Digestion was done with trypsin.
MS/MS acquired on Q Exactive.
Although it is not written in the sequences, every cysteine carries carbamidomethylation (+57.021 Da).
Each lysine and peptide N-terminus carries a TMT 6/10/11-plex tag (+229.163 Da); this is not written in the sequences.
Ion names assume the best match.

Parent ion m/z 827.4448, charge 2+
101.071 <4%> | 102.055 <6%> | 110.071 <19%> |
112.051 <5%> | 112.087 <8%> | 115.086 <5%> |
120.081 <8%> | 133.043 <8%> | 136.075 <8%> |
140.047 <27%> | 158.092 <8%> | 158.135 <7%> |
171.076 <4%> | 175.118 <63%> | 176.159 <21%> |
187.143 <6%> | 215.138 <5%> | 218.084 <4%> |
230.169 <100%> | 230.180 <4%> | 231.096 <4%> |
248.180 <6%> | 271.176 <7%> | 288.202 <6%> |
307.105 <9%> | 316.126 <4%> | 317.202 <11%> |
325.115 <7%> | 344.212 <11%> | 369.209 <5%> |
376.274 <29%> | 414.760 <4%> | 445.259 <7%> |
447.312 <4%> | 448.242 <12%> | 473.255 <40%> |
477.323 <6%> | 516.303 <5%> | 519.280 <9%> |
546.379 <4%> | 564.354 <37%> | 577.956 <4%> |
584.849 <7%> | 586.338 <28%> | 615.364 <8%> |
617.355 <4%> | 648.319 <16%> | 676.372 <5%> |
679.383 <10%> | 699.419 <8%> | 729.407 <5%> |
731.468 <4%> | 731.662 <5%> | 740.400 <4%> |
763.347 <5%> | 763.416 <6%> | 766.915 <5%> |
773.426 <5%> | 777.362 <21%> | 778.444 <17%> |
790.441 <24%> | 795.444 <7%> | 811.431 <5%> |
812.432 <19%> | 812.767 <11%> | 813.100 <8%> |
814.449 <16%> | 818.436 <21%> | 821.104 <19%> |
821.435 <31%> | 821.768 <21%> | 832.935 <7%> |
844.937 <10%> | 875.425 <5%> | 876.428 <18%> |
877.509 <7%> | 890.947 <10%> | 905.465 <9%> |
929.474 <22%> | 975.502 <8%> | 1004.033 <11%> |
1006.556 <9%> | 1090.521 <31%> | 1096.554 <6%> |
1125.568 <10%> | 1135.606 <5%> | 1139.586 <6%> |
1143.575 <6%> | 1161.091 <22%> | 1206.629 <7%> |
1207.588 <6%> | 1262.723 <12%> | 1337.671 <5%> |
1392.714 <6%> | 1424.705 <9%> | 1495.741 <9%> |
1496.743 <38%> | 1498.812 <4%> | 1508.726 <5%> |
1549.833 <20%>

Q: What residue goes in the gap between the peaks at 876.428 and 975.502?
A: Observed 99.074, residue mass 99.068, matched to valine (V).

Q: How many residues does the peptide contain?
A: 11 amino acid residues.

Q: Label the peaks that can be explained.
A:
376.274	y1 +K
477.323	y2 +T
564.354	y3 +S
679.383	y4 +D
778.444	y5 +V
877.509	y6 +V
1006.556	y7 +E
1135.606	y8 +E
1206.629	y9 +A
1337.671	y10 +M
317.202	b1 +S
448.242	b2 +M
519.280	b3 +A
648.319	b4 +E
777.362	b5 +E
876.428	b6 +V
975.502	b7 +V
1090.521	b8 +D
818.436	parent-H2O++
102.055	E immonium
230.169	tag ion

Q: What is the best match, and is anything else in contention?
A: SMAEEVVDSTK, probability 0.99